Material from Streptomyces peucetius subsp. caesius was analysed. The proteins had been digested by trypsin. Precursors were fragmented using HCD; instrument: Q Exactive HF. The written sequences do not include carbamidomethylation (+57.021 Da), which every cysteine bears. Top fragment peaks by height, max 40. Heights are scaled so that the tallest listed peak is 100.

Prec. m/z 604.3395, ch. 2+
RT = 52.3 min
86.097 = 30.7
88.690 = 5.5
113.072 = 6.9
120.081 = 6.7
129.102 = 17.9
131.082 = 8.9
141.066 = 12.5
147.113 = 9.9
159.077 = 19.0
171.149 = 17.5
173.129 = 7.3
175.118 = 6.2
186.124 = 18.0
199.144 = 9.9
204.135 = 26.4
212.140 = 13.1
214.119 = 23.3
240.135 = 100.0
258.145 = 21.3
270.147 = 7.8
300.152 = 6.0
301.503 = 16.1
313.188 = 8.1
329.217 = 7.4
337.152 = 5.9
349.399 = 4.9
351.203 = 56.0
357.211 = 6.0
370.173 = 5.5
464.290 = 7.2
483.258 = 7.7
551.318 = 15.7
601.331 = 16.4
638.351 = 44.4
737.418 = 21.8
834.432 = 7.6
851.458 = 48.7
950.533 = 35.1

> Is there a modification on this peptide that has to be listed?
No modification to report.

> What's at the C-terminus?
It is lysine (K).

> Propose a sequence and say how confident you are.
GTVVNVSSIFGK (confidence 99%)

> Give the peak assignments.
Imm-L/I at 86.10 | Imm-F at 120.08 | y1-H2O at 129.10 | a2 at 131.08 | b2-H2O at 141.07 | y1 at 147.11 | b2 at 159.08 | VV-CO internal at 171.15 | y2-H2O at 186.12 | VV internal at 199.14 | y2 at 204.14 | VN internal at 214.12 | b3-H2O at 240.14 | b3 at 258.15 | VVN internal at 313.19 | a4 at 329.22 | y3 at 351.20 | b4 at 357.21 | y4 at 464.29 | y5 at 551.32 | y6 at 638.35 | y7 at 737.42 | y8-NH3 at 834.43 | y8 at 851.46 | y9 at 950.53

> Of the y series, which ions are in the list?
y1, y2, y3, y4, y5, y6, y7, y8 and y9.